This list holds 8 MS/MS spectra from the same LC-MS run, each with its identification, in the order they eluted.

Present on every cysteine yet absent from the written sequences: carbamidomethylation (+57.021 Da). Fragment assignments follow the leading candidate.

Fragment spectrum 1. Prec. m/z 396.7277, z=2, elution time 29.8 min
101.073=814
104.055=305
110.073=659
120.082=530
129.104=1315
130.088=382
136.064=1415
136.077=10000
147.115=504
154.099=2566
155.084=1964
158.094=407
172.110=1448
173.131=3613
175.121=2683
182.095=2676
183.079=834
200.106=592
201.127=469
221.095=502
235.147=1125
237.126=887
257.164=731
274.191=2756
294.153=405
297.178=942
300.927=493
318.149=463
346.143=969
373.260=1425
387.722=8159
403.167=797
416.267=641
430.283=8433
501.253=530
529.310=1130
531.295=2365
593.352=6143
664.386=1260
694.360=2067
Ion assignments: 175.121 [y1 +R], 274.191 [y2 +V], 373.260 [y3 +V], 430.283 [y4 +G], 593.352 [y5 +Y], 297.178 [y5(2+)], 664.386 [y6 +A], 200.106 [b2 +QA], 158.094 [y1-NH3], 257.164 [y2-NH3], 182.095 [b2-H2O], 183.079 [b2-NH3], 346.143 [b3-NH3], 403.167 [b4-NH3], 501.253 [b5-H2O], 101.073 [a1], 172.110 [a2], 387.722 [p-H2O(2+)], 221.095 [YG internal], 136.077 [immonium Y]
First choice: QAYGVVR
Match probability: 0.99
Modifications: none; Elemental formula: C35H57N11O10; Calculated mass: 791.4290 Da; Measured neutral mass: 791.441 Da

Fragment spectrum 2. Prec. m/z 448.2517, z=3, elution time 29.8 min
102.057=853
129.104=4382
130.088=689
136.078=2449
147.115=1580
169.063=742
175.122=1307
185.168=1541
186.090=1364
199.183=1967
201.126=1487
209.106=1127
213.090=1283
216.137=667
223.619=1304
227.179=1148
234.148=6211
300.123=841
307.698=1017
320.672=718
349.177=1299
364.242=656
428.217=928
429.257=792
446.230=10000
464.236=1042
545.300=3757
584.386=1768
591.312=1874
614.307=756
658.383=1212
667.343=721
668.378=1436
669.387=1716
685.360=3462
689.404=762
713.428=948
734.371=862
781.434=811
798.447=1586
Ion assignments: 147.115 [y1 +K], 234.148 [y2 +S], 349.177 [y3 +D], 446.230 [y4 +P], 223.619 [y4(2+)], 545.300 [y5 +V], 658.383 [y6 +I], 685.360 [b6], 798.447 [b7 +I], 129.104 [y1-H2O], 130.088 [y1-NH3], 216.137 [y2-H2O], 428.217 [y4-H2O], 667.343 [b6-H2O], 213.090 [PD internal], 300.123 [PDS internal], 102.057 [immonium E]
First choice: VKEEQAIVPDSK
Match probability: 0.99
Modifications: none; Elemental formula: C58H99N15O21; Calculated mass: 1341.7140 Da; Measured neutral mass: 1341.733 Da

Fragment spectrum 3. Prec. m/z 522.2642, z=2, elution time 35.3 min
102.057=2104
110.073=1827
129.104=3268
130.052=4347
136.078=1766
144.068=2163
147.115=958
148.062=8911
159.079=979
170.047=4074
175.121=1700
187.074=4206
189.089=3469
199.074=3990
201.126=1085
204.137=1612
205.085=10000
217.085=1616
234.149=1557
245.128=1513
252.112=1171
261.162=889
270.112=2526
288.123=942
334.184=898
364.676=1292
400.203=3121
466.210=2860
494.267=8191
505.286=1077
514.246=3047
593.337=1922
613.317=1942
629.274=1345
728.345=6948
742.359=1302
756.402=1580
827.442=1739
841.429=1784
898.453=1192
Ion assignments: 147.115 [y1 +K], 234.149 [y2 +S], 494.267 [y4 +PY], 593.337 [y5 +V], 756.402 [y6 +Y], 827.442 [y7 +A], 217.085 [b2 +DT], 288.123 [b3 +A], 129.104 [y1-H2O], 199.074 [b2-H2O], 270.112 [b3-H2O], 189.089 [a2], 136.078 [immonium Y]
First choice: DTAYVPYSK
Match probability: 0.99
Modifications: none; Elemental formula: C48H70N10O16; Calculated mass: 1042.4971 Da; Measured neutral mass: 1042.514 Da
Likely interfering peptide: VYHNVDLGE [z=2] - 148.062 [y1], 205.085 [y2], 400.203 [b3], 514.246 [b4], 613.317 [b5], 728.345 [b6], 841.429 [b7], 898.453 [b8]

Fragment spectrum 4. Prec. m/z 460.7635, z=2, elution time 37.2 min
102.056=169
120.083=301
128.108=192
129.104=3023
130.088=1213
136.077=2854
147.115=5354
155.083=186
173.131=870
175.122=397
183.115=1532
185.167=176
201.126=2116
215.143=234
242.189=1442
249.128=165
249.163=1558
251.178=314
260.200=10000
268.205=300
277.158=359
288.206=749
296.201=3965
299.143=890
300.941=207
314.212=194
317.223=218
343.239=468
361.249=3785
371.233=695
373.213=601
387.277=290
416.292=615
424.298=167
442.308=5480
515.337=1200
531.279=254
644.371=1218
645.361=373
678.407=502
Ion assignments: 147.115 [y1 +K], 373.213 [y3 +PE], 531.279 [y5 +AS], 644.371 [y6 +L], 277.158 [b2 +YI], 645.361 [b6], 129.104 [y1-H2O], 130.088 [y1-NH3], 249.163 [a2], 102.056 [immonium E], 136.077 [immonium Y]
First choice: YILASPEK
Match probability: 0.95
Modifications: none; Elemental formula: C43H69N9O13; Calculated mass: 919.5015 Da; Measured neutral mass: 919.512 Da

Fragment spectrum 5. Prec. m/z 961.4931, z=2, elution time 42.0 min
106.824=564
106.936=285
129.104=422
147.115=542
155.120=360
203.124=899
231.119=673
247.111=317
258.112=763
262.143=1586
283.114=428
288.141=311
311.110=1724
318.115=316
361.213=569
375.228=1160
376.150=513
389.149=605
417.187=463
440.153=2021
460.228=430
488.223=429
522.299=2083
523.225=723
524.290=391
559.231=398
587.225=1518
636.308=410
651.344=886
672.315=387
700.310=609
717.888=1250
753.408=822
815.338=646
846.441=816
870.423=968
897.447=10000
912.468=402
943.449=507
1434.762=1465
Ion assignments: 147.115 [y1 +K], 262.143 [y2 +D], 361.213 [y3 +V], 1434.762 [y12], 717.888 [y12(2+)], 753.408 [y13(2+) +A], 846.441 [y15(2+) +GE], 231.119 [b2 +VM], 288.141 [b3 +G], 417.187 [b4 +E], 488.223 [b5 +A], 129.104 [y1-H2O], 203.124 [a2], 460.228 [a5], 258.112 [GEA internal], 318.115 [MGE internal]
First choice: VMGEAPTEEKVNLYVDK
Match probability: 0.90
Modifications: none; Elemental formula: C84H136N20O29S; Calculated mass: 1920.9503 Da; Measured neutral mass: 1920.972 Da

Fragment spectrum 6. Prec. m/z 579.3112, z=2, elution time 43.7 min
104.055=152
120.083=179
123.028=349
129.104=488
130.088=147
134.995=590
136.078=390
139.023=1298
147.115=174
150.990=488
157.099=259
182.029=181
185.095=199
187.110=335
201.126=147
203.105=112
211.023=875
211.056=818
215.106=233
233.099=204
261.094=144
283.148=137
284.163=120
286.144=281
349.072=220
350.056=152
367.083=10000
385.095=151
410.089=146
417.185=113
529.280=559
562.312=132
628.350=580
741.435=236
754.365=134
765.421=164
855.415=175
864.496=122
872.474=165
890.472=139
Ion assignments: 529.280 [y5], 628.350 [y6 +V], 741.435 [y7 +I], 872.474 [y8 +M], 157.099 [b2 +GV], 286.144 [b3 +E], 417.185 [b4 +M], 129.104 [a2], 104.055 [immonium M]
First choice: GVEMIVGPEAR
Match probability: 0.90
Modifications: none; Elemental formula: C49H84N14O16S; Calculated mass: 1156.5910 Da; Measured neutral mass: 1156.608 Da

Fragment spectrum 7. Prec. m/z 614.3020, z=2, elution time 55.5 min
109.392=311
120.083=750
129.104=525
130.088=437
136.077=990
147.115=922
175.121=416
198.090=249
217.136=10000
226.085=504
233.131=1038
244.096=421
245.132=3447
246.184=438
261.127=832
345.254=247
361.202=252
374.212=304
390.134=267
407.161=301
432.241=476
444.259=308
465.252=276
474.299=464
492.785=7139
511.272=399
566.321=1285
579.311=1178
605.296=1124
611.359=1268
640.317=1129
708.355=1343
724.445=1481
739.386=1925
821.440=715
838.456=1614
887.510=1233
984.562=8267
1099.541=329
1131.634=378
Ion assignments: 175.121 [y1 +R], 361.202 [y2 +W], 432.241 [y3 +A], 579.311 [y4 +F], 708.355 [y5 +E], 821.440 [y6 +L], 1099.541 [y8 +DY], 244.096 [b2 +QD], 407.161 [b3 +Y], 226.085 [b2-H2O], 390.134 [b3-NH3], 605.296 [p-H2O(2+)], 120.083 [immonium F], 136.077 [immonium Y]
First choice: QDYLEFAWR
Match probability: 0.99
Modifications: none; Elemental formula: C58H78N14O16; Calculated mass: 1226.5720 Da; Measured neutral mass: 1226.589 Da

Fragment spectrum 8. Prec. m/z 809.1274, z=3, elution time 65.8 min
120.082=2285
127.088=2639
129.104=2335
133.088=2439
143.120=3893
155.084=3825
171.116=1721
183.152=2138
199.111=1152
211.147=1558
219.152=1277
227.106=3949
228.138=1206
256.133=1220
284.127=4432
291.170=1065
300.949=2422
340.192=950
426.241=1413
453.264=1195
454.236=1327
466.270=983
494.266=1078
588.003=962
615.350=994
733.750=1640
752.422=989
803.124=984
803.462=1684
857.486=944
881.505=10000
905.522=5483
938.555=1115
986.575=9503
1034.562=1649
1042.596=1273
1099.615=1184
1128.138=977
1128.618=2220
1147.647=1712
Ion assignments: 291.170 [y3 +GSK], 905.522 [y9], 453.264 [y9(2+)], 1034.562 [y10 +E], 1147.647 [y11 +L], 881.505 [y16(2+)], 986.575 [y18(2+) +PI], 1099.615 [y20(2+) +PE], 1128.138 [y21(2+) +G], 171.116 [b2 +GL], 228.138 [b3 +G], 454.236 [b5 +PE], 129.104 [y1-H2O], 752.422 [b14-NH3(2+)], 143.120 [a2], 426.241 [a5], 803.124 [p-H2O(3+)], 127.088 [GP-CO internal], 155.084 [GP internal], 183.152 [PI-CO internal], 199.111 [PE-CO internal], 211.147 [PI internal], 227.106 [PE internal], 284.127 [GPE internal], 340.192 [EPI internal], 120.082 [immonium F], 803.462 [p-H2O(3+) M+1]
First choice: GLGPEPIPELFKLEPFSVALGSK
Match probability: 0.90
Modifications: none; Elemental formula: C115H181N25O32; Calculated mass: 2424.3304 Da; Measured neutral mass: 2424.360 Da

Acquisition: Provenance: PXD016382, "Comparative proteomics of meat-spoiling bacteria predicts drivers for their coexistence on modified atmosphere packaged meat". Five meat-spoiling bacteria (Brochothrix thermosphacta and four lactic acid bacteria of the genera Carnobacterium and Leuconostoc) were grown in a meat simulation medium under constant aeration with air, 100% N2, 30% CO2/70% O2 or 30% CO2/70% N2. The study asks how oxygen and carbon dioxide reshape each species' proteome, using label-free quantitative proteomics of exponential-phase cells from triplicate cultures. Experimental condition: material: bacterial cells; medium: meat simulation medium; time: exponential growth phase. Proteins were cut into peptides with trypsin. The peptide ions were fragmented by HCD; the mass spectrometer was Q Exactive HF-X.